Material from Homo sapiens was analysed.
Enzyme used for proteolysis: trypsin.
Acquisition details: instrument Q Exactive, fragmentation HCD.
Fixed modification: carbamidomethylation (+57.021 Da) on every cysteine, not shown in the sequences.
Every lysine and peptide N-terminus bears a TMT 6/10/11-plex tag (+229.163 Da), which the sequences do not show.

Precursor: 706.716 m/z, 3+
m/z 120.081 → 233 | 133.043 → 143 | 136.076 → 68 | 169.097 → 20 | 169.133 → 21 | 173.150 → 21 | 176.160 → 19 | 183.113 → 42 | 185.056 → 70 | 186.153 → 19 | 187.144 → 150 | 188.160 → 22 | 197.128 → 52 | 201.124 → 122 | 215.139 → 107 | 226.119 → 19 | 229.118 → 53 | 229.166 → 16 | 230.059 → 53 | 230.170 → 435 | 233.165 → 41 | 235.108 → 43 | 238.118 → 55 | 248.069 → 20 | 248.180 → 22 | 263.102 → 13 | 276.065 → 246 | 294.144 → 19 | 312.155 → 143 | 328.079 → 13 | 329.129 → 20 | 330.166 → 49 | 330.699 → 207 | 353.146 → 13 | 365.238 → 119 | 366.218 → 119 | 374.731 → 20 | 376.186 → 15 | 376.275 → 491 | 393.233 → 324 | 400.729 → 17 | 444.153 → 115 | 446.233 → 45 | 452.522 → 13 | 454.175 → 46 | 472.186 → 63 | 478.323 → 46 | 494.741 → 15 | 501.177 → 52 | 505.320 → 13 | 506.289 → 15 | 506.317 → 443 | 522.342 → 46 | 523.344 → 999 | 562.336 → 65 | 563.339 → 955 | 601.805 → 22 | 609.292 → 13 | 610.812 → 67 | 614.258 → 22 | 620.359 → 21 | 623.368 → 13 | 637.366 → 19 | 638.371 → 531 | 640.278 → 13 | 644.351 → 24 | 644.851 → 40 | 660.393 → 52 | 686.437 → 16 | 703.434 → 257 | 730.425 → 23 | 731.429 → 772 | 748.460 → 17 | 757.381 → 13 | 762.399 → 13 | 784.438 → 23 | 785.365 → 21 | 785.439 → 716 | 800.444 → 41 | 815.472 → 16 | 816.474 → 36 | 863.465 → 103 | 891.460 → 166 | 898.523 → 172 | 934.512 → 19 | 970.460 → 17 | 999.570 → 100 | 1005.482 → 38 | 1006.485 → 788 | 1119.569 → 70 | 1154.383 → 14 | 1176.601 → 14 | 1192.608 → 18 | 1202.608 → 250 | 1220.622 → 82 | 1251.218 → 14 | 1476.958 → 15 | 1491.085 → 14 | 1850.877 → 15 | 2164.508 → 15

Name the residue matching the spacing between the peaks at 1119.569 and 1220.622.
The gap comes to 101.053. The residue that fits is threonine (T), residue mass 101.048.

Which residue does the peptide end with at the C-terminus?
Lysine (K).

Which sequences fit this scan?
#1 YLGPACDLTLFDFK (confidence 99%)

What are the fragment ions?
376.275 = y1 | 523.344 = y2 | 638.371 = y3 | 785.439 = y4 | 898.523 = y5 | 999.570 = y6 | 863.465 = y13++ | 393.233 = b1 | 506.317 = b2 | 563.339 = b3 | 660.393 = b4 | 731.429 = b5 | 891.460 = b6 | 1006.485 = b7 | 1119.569 = b8 | 1220.622 = b9 | 620.359 = y3-H2O | 1202.608 = b9-H2O | 365.238 = a1 | 478.323 = a2 | 703.434 = a5 | 169.097 = internal-PA | 187.144 = internal-LT-CO | 197.128 = internal-LT-H2O | 201.124 = internal-DL-CO | 215.139 = internal-LT | 226.119 = internal-GPA | 229.118 = internal-DL | 235.108 = internal-FD-CO | 248.069 = internal-CD-CO | 263.102 = internal-FD | 276.065 = internal-CD | 312.155 = internal-DLT-H2O | 329.129 = internal-PAC | 330.166 = internal-DLT | 376.186 = internal-LFD | 444.153 = internal-PACD | 120.081 = imm F | 133.043 = imm C(cam) | 136.076 = imm Y | 230.170 = intact tag

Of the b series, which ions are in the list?
b1, b2, b3, b4, b5, b6, b7, b8 and b9.